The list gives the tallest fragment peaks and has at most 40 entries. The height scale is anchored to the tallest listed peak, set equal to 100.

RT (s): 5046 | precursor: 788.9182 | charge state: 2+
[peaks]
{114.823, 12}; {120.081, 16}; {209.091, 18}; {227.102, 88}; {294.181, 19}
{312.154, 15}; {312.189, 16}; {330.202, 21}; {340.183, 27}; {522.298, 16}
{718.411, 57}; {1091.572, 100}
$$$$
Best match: (ac)-TTIQPFEPVDLFK (prob. 90%)
Mods: acetylation on the N-terminus | Molecular formula: C75H113N15O22 | Error: +2.1 ppm | Backbone bonds with an ion: 4 of 12 | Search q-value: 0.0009 | Protein match: N-terminal acetyltransferase B complex catalytic subunit NAT3 (NAT3, Q06504) | Residues: 2-14 | Protein's organism: Saccharomyces cerevisiae
Labelled peaks: 294.181 = y2+ | 522.298 = y4+ | 718.411 = y6+ | 1091.572 = y9+ | 227.102 = b2-H2O+ | 340.183 = b3-H2O+ | 330.202 = a3+ | 312.154 = int PVD | 120.081 = F immonium

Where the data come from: The sample originates from Saccharomyces cerevisiae. Sample details: strain: BY4741; material: cells; genotype: ARD1-protein A tagged; treatment: bait Ard1p (NatA); extract: IgG affinity purification of translating ribosomes (sel-TRAP). Protein digestion was performed with trypsin. Instrument = Q Exactive; fragmentation = HCD.